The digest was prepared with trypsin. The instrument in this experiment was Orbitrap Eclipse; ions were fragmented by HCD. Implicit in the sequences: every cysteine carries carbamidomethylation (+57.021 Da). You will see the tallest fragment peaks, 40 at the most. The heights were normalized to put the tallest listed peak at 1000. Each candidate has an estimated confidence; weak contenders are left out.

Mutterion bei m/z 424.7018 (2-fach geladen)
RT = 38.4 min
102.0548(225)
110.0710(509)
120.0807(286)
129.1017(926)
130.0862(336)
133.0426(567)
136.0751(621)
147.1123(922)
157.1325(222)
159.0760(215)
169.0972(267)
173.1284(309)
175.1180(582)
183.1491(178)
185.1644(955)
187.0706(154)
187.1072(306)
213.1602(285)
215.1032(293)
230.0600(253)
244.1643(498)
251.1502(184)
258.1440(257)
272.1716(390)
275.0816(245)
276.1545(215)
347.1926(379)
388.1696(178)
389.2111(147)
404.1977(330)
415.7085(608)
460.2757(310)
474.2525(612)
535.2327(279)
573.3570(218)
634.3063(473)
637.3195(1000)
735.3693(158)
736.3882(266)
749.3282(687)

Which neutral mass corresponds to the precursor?
The m/z less the proton mass (1.00728), all multiplied by 2, is 847.389 Da.

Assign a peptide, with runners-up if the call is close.
VDVMCPK 0.99

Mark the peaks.
129.1017 is y1-H2O+, 147.1123 is y1+, 749.3282 is y6+, 133.0426 is imm. C(cam), 244.1643 is y2+, 634.3063 is y5+, 130.0862 is y1-NH3+, 404.1977 is y3+, 187.1072 is a2+, 215.1032 is b2+, 535.2327 is y4+

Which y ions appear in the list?
y1, y2, y3, y4, y5 and y6.

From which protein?
Protein AHNAK2 isoform X2 (Ahnak2, A0A9J7FZR3), residues 5271 to 5277; number of other genes with the same peptide: 1.